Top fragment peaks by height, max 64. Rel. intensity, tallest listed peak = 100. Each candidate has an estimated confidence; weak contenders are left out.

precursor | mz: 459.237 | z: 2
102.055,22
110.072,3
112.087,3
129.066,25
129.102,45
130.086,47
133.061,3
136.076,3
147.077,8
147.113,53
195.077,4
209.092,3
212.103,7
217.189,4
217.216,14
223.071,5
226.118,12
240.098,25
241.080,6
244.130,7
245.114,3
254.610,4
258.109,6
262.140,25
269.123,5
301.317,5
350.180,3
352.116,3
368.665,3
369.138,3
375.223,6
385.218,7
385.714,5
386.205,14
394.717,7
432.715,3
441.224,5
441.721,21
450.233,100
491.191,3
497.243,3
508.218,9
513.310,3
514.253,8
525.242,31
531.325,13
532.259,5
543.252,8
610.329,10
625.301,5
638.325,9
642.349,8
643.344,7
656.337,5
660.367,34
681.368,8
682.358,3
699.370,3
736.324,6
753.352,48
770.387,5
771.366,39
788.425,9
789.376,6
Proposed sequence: EQERIDK
Confidence: 0.50
Runners-up: EQERLDK - 0.50
I/L variants: identical fragment masses.
Peak assignments under the best match:
| m/z | ion |
|---|---|
| 102.06 | a1+ |
| 112.09 | imm R-NH3 |
| 129.10 | y1-H2O+ |
| 130.09 | y1-NH3+ |
| 147.11 | y1+ |
| 240.10 | b2-H2O+ |
| 241.08 | b2-NH3+ |
| 244.13 | y2-H2O+ |
| 245.11 | y2-NH3+ |
| 258.11 | b2+ |
| 262.14 | y2+ |
| 369.14 | b3-H2O+ |
| 375.22 | y3+ |
| 385.22 | RID internal |
| 385.71 | y6-H2O++ |
| 386.21 | y6-NH3++ |
| 394.72 | y6++ |
| 450.23 | precursor-H2O++ |
| 513.31 | y4-H2O+ |
| 525.24 | b4-H2O+ |
| 531.33 | y4+ |
| 543.25 | b4+ |
| 638.33 | b5-H2O+ |
| 643.34 | y5-NH3+ |
| 656.34 | b5+ |
| 660.37 | y5+ |
| 753.35 | b6-H2O+ |
| 771.37 | b6+ |
| 788.43 | y6+ |

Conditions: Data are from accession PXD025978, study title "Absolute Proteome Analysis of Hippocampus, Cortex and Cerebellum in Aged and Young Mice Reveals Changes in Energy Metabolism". The sample under study is from Mus musculus. Recorded for this sample: strain: C57BL/10J; extract: SDS lysate, MED FASP LysC and trypsin digest. The proteins were cleaved with trypsin. Measured on Q Exactive HF (HCD).